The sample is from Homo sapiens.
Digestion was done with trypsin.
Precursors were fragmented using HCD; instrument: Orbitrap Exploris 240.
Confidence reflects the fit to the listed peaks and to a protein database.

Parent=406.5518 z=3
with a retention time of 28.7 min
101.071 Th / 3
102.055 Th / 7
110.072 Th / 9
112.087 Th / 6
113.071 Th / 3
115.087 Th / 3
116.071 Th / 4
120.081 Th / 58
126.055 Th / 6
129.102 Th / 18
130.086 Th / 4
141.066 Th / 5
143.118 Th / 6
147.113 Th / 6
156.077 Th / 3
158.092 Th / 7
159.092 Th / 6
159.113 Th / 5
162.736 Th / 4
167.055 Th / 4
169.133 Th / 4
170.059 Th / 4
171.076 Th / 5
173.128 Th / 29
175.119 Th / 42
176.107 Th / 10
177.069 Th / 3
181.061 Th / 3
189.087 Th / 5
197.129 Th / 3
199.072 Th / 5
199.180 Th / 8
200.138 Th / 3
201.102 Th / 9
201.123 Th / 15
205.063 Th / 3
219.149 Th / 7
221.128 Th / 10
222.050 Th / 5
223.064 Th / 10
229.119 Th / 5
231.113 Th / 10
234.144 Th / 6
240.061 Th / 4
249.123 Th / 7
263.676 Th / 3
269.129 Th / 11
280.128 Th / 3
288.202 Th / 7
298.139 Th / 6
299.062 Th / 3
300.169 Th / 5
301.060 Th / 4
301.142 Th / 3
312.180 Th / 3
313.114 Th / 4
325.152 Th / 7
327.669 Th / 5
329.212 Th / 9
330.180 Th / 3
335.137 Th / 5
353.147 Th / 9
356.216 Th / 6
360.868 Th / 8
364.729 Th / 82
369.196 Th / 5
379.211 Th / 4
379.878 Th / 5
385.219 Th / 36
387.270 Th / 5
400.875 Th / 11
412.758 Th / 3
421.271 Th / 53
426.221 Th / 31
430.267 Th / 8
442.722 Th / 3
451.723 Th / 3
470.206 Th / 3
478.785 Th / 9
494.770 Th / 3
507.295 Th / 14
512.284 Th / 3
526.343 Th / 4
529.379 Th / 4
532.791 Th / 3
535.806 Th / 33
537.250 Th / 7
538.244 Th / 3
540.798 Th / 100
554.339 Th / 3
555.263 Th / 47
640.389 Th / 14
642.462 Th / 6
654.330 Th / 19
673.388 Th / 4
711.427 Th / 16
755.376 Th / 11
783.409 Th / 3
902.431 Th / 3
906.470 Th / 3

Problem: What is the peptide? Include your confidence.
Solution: M[+15.9949]GGDIANRVLR
Probability correct: 0.99
Other possibilities: nothing close

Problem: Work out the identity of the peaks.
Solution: {"175.12": "y1", "288.20": "y2", "387.27": "y3", "329.21": "y5(2+)", "364.73": "y6(2+)", "421.27": "y7(2+)", "478.79": "y8(2+)", "507.30": "y9(2+)", "535.81": "y10(2+)", "205.06": "b2", "158.09": "y1-NH3", "526.34": "y4-NH3", "263.68": "y4-NH3(2+)", "640.39": "y5-NH3", "711.43": "y6-NH3", "356.22": "y6-NH3(2+)", "412.76": "y7-NH3(2+)", "141.07": "b2-CH4SO", "313.11": "b4-CH4SO", "177.07": "a2", "385.22": "precursor-CH4SO(3+)", "400.88": "precursor-NH3(3+)", "112.09": "imm. R-NH3"}

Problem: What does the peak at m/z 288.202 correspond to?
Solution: m/z 288.202 is identified as y2, representing the last 2 residues (LR), charge 1+.